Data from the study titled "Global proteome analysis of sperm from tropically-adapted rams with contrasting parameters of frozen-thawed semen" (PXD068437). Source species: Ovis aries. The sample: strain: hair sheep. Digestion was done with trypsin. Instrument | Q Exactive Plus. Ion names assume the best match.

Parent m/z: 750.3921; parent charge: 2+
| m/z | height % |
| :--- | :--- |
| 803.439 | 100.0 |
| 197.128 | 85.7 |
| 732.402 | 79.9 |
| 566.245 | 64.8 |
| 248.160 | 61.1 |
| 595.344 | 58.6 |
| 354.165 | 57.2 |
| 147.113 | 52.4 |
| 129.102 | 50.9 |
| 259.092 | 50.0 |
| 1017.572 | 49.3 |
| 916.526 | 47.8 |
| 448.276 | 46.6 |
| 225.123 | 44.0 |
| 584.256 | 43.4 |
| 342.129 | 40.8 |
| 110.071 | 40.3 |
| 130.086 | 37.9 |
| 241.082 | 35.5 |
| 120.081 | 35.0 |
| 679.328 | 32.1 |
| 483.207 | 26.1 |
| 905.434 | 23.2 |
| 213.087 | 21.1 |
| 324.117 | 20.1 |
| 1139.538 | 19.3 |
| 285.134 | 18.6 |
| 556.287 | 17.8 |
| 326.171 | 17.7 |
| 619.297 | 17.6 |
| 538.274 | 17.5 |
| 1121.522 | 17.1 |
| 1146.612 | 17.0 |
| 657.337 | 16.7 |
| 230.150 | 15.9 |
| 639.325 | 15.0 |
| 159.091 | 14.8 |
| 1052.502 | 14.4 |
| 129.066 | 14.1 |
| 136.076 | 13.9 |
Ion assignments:
| m/z | ion |
|---|---|
| 147.113 | y1 |
| 248.160 | y2 |
| 448.276 | y4 |
| 595.344 | y5 |
| 732.402 | y6 |
| 803.439 | y7 |
| 916.526 | y8 |
| 1017.572 | y9 |
| 1146.612 | y10 |
| 225.123 | b2 |
| 354.165 | b3 |
| 483.207 | b4 |
| 584.256 | b5 |
| 905.434 | b8 |
| 1052.502 | b9 |
| 1139.538 | b10 |
| 129.102 | y1-H2O |
| 130.086 | y1-NH3 |
| 230.150 | y2-H2O |
| 566.245 | b5-H2O |
| 679.328 | b6-H2O |
| 1121.522 | b10-H2O |
| 197.128 | a2 |
| 326.171 | a3 |
| 241.082 | internal EE-H2O |
| 259.092 | internal EE |
| 285.134 | internal HF |
| 110.071 | Imm-H |
| 120.081 | Imm-F |
Putative peptide: [Gln->pyro-Glu]-QIEETLAHFSLTK
P(correct): 99%
Modified residues: cyclisation to pyroglutamate on the N-terminus | Neutral mass: 1498.770 Da | Order not shown by the fragments: Q1-I2